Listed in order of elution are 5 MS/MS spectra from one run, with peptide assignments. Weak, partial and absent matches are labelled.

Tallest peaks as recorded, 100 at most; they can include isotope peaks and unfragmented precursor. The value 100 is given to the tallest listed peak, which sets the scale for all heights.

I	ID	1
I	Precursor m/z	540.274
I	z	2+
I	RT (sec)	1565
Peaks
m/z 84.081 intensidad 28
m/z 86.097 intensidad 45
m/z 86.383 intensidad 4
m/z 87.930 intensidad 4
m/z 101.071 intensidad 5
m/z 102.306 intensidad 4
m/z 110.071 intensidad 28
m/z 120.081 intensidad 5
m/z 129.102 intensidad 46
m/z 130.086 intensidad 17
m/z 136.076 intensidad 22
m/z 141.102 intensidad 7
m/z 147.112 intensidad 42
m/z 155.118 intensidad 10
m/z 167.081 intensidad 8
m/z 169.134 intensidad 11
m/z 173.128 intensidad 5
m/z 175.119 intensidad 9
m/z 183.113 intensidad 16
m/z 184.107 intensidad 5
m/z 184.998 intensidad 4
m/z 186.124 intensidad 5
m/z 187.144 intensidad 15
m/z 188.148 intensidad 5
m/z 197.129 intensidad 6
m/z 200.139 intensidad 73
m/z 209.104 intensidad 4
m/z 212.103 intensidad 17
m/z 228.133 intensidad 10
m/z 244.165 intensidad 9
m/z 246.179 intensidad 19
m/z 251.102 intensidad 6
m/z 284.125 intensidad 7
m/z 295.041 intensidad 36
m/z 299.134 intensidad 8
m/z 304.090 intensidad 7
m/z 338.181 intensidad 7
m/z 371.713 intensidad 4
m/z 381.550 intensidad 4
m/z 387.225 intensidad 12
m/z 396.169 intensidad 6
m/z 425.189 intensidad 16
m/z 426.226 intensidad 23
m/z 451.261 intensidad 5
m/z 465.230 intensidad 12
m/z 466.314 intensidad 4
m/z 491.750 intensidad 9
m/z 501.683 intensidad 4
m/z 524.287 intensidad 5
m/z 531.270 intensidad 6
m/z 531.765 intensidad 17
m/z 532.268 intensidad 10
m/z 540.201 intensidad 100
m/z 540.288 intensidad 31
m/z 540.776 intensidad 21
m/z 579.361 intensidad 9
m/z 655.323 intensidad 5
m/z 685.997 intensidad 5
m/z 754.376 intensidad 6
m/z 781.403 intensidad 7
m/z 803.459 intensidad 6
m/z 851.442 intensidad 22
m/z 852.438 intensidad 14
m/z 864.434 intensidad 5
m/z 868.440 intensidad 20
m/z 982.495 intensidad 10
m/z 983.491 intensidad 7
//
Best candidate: PNSSDKLYR - 0.90
Modifications: none
Share of listed intensity explained: 22%
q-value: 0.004
Cleavage: one end was not made by the enzyme
Explained peaks:
84.081 imm K-NH3
86.097 imm L/I
136.076 imm Y
175.119 y1
184.107 a2
212.103 b2
299.134 b3
338.181 y2
451.261 y3
491.750 y8 2+
531.270 precursor-H2O 2+
531.765 precursor-NH3 2+
532.268 precursor-NH3 2+ isotope
579.361 y4
982.495 y8
983.491 y8 isotope

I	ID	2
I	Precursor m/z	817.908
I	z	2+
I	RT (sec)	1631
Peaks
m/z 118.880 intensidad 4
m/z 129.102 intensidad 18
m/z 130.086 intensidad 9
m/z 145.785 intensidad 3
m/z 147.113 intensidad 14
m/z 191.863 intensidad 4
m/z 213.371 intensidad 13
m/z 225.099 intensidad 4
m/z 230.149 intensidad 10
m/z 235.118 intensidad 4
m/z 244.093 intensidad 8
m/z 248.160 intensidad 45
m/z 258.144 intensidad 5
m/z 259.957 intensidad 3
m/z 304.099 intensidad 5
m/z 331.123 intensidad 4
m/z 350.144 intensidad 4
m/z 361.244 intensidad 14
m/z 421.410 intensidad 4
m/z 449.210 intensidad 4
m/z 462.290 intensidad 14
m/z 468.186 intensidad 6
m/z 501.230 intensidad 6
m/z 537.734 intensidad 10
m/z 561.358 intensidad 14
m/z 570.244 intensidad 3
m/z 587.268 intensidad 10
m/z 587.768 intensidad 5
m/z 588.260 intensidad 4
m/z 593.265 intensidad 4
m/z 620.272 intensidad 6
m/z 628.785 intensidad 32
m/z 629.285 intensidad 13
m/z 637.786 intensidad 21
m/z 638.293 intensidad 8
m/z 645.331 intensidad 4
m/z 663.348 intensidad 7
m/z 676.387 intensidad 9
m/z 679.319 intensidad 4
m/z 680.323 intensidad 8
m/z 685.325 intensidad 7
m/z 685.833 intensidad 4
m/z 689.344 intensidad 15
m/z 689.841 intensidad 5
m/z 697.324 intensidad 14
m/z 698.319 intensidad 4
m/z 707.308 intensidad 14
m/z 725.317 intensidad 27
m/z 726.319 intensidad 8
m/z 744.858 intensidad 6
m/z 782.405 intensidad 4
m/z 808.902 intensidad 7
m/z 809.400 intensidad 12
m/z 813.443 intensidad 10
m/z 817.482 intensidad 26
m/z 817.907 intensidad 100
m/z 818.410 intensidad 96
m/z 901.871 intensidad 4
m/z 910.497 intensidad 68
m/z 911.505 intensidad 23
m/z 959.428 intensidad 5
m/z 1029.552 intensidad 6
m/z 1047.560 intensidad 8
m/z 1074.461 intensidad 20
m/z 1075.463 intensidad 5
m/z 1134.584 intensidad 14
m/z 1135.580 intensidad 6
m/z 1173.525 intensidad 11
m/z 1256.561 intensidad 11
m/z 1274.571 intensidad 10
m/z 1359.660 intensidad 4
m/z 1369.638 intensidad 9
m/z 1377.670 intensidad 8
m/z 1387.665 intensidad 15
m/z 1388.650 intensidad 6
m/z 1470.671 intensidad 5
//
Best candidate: SGINESHPHDVTITK - 0.99
Modifications: none
Share of listed intensity explained: 89%
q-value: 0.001
Cleavage: one end was not made by the enzyme
Explained peaks:
129.102 y1-H2O
130.086 y1-NH3
147.113 y1
225.099 internal SH
230.149 a3
235.118 internal HP
244.093 internal NE
248.160 y2
258.144 b3
331.123 internal NES
350.144 internal PHD
361.244 y3
449.210 internal PHDV
462.290 y4
468.186 internal NESH
501.230 b5
537.734 b10 2+
561.358 y5
570.244 b6-H2O
587.268 b11 2+
587.768 b11 2+ isotope
588.260 b6
628.785 b12-H2O 2+
629.285 b12-H2O 2+ isotope
637.786 b12 2+
638.293 b12 2+ isotope
663.348 internal PHDVTI
676.387 y6
685.325 b13-H2O 2+
685.833 b13-H2O 2+ isotope
689.344 y12 2+
689.841 y12 2+ isotope
697.324 a7
707.308 b7-H2O
725.317 b7
726.319 b7 isotope
744.858 b14 2+
808.902 precursor-H2O 2+
809.400 precursor-NH3 2+
813.443 y7
817.907 precursor 2+
818.410 precursor 2+ isotope
910.497 y8
911.505 y8 isotope
959.428 b9
1029.552 y9-H2O
1047.560 y9
1074.461 b10
1075.463 b10 isotope
1134.584 y10
1135.580 y10 isotope
1173.525 b11
1256.561 b12-H2O
1274.571 b12
1359.660 y12-H2O
1369.638 b13-H2O
1377.670 y12
1387.665 b13

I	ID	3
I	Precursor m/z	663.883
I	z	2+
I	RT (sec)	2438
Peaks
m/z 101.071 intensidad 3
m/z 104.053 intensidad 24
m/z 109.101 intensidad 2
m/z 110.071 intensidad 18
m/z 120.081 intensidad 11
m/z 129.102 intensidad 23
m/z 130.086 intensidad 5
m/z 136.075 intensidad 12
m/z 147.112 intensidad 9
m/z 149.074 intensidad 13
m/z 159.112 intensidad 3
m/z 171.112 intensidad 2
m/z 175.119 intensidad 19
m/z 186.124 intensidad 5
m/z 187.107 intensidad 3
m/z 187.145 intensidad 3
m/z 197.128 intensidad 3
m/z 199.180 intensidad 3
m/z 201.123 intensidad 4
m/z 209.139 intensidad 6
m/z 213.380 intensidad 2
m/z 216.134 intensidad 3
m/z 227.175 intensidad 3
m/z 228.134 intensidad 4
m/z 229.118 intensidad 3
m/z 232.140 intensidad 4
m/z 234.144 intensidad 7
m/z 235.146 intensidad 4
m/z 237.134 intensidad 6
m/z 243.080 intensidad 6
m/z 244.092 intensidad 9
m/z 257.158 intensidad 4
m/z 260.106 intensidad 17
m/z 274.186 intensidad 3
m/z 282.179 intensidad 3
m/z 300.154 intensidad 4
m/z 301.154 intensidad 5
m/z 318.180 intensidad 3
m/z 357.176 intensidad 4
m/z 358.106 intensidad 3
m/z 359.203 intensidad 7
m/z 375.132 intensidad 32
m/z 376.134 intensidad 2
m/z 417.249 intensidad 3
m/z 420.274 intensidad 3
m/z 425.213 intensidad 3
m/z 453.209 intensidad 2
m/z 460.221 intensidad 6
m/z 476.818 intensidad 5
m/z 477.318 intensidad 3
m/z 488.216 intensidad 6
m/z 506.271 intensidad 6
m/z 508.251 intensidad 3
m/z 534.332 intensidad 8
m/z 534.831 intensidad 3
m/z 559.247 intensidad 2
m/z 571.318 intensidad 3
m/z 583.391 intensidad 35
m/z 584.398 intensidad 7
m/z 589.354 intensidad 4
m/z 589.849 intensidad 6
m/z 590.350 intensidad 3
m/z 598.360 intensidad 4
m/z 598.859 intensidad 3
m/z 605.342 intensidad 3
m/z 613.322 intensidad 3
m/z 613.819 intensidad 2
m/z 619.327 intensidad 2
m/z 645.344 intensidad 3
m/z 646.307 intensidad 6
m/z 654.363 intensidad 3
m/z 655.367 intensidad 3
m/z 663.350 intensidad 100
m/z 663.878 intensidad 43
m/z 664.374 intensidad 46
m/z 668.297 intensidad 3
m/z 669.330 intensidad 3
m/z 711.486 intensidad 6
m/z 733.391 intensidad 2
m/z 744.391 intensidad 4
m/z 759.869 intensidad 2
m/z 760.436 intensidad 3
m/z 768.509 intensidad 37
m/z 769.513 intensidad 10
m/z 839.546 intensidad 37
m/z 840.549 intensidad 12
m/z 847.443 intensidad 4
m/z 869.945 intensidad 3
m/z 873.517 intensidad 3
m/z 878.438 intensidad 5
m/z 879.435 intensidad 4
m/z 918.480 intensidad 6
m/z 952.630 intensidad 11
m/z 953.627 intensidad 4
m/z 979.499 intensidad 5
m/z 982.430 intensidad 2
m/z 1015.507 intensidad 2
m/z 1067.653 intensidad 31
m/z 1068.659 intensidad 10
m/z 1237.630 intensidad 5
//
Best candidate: MQDLAGKPVIVR - 0.99
Modifications: none
Share of listed intensity explained: 58%
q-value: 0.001
Cleavage: one end was not made by the enzyme
Explained peaks:
101.071 imm Q
104.053 imm M
175.119 y1
186.124 internal GK
197.128 internal PV
201.123 internal DL-CO
229.118 internal DL
243.080 b2-NH3
244.092 internal QD
257.158 y2-NH3
260.106 b2
274.186 y2
300.154 internal DLA
357.176 internal QDL
358.106 b3-NH3
375.132 b3
376.134 b3 isotope
420.274 y8 2+
460.221 a4
476.818 y9 2+
477.318 y9 2+ isotope
488.216 b4
534.332 y10 2+
534.831 y10 2+ isotope
559.247 b5
583.391 y5
584.398 y5 isotope
589.354 y11-H2O 2+
589.849 y11-NH3 2+
590.350 y11-NH3 2+ isotope
598.360 y11 2+
598.859 y11 2+ isotope
655.367 precursor-NH3 2+
663.878 precursor 2+
664.374 precursor 2+ isotope
711.486 y6
768.509 y7
769.513 y7 isotope
839.546 y8
840.549 y8 isotope
952.630 y9
953.627 y9 isotope
1067.653 y10
1068.659 y10 isotope

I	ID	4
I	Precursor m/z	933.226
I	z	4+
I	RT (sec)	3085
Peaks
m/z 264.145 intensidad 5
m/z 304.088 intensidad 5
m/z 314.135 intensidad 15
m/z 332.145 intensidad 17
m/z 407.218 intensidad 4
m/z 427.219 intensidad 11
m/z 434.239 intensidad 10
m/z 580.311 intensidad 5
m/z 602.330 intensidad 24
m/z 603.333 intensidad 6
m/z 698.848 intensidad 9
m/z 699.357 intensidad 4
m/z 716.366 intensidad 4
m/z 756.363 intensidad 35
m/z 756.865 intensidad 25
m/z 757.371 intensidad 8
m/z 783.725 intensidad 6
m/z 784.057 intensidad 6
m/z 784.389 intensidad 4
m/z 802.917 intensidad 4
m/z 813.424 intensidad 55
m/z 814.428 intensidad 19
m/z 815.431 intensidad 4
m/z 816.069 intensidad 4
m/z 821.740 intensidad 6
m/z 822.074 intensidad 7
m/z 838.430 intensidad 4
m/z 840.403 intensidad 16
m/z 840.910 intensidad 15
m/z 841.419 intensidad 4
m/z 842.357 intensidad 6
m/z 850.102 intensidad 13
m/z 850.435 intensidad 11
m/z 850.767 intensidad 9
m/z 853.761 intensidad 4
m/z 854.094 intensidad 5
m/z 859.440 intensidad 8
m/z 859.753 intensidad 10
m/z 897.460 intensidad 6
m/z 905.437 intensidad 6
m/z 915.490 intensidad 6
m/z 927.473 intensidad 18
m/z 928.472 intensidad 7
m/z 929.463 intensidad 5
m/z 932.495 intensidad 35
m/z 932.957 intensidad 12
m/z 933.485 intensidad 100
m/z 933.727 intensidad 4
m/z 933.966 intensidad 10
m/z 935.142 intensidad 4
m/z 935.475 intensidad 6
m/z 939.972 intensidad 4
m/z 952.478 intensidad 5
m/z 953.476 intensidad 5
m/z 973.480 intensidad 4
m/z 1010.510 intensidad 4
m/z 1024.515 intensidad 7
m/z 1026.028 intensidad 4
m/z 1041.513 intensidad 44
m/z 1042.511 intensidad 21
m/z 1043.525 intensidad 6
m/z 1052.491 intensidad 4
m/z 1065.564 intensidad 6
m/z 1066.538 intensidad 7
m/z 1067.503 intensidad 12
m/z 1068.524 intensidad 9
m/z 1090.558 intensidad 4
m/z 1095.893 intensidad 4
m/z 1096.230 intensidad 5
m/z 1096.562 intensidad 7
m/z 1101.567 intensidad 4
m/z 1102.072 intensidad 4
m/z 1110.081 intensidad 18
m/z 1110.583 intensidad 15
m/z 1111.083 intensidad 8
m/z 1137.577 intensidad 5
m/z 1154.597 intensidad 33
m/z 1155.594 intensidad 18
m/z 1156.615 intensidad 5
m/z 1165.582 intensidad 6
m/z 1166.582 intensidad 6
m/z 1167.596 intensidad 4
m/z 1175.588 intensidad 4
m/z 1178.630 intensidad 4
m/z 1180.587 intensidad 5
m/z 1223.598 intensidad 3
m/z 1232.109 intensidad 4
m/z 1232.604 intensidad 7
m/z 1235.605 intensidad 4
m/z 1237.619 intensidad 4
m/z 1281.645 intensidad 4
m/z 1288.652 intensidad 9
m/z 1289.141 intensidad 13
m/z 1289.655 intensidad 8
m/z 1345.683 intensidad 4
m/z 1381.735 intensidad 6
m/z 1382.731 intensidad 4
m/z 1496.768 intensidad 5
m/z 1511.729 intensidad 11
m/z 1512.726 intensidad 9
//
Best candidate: not identified

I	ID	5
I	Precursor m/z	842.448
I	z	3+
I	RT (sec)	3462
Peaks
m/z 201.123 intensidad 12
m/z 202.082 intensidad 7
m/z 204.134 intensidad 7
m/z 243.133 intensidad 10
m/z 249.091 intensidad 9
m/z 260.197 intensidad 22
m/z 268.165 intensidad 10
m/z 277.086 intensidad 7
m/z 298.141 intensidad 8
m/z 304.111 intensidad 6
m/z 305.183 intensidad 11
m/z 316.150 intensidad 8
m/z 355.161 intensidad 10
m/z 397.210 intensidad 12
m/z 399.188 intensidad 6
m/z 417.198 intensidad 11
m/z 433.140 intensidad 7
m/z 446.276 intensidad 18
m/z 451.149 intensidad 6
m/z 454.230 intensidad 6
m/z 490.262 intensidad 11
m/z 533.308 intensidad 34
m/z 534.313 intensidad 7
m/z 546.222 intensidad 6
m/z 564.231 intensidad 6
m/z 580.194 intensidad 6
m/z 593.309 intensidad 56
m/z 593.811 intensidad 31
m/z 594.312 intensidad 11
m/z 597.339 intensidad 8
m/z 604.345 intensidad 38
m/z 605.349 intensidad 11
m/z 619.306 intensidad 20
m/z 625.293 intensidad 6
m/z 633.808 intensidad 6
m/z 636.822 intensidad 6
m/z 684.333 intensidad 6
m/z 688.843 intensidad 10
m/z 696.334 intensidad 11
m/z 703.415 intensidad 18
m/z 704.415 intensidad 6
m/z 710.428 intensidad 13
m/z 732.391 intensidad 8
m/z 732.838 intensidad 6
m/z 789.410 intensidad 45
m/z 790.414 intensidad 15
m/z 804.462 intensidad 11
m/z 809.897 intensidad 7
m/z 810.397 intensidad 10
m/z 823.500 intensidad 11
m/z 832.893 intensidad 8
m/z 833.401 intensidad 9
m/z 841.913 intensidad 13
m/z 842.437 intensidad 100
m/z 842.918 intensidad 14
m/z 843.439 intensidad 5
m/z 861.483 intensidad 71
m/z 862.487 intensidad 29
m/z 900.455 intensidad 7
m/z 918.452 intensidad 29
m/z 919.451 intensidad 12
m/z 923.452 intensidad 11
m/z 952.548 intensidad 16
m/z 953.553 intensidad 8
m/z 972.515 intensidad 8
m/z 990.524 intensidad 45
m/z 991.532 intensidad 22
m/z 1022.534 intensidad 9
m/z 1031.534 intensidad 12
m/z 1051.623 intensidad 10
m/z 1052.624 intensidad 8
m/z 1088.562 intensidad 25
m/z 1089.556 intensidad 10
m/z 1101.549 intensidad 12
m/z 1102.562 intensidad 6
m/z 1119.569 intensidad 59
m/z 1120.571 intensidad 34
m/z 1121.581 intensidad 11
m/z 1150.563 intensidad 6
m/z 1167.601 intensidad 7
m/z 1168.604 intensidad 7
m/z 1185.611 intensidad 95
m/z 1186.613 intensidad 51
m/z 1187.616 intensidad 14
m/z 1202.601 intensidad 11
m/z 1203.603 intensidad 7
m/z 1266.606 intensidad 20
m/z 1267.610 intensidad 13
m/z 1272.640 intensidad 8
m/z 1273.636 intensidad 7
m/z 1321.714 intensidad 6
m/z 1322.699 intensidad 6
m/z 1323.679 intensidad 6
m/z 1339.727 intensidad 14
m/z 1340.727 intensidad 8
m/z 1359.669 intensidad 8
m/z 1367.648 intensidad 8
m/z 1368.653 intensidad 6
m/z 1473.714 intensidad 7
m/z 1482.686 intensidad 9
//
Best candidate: SNKGPLLLEVNSSPGLEGIENATGK isolated at M+1 - 0.99
Modifications: none
Share of listed intensity explained: 42%
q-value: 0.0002
Explained peaks:
202.082 b2
204.134 y2
268.165 internal GPL
305.183 y3
397.210 internal PGLE
454.230 internal PGLEG
490.262 y5
593.309 y12 2+
593.811 y12 2+ isotope
594.312 y12 2+ 2nd isotope
597.339 b6
619.306 y6
636.822 y13 2+
710.428 b7
732.391 y7
789.410 y8
790.414 y8 isotope
823.500 b8
900.455 y9-H2O
918.452 y9
919.451 y9 isotope
952.548 b9
953.553 b9 isotope
1031.534 y10
1051.623 b10
1052.624 b10 isotope
1088.562 y11
1089.556 y11 isotope
1167.601 y12-H2O
1168.604 y12-H2O isotope
1185.611 y12
1186.613 y12 isotope
1187.616 y12 2nd isotope
1272.640 y13
1273.636 y13 isotope
1321.714 b13-H2O
1322.699 b13-NH3
1339.727 b13
1340.727 b13 isotope
1359.669 y14
1473.714 y15

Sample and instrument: The sample material stems from Maribacter sp. MAR_2009_72. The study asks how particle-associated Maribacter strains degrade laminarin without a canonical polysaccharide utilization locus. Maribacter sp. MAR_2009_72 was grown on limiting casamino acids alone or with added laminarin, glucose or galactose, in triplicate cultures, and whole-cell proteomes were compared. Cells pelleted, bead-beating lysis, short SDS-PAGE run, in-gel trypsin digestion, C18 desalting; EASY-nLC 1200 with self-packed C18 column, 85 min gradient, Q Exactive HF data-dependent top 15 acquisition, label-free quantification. Sample conditions: strain: MAR_2009_72 (DSM 29384); material: cells; medium: HaHa_100V with 0.3 g/L casamino acids; treatment: galactose; dose: 2 g/L; time: harvest at OD600 0.25. The enzyme used for digestion was trypsin. Fragmentation was carried out by HCD, with Q Exactive HF as the instrument.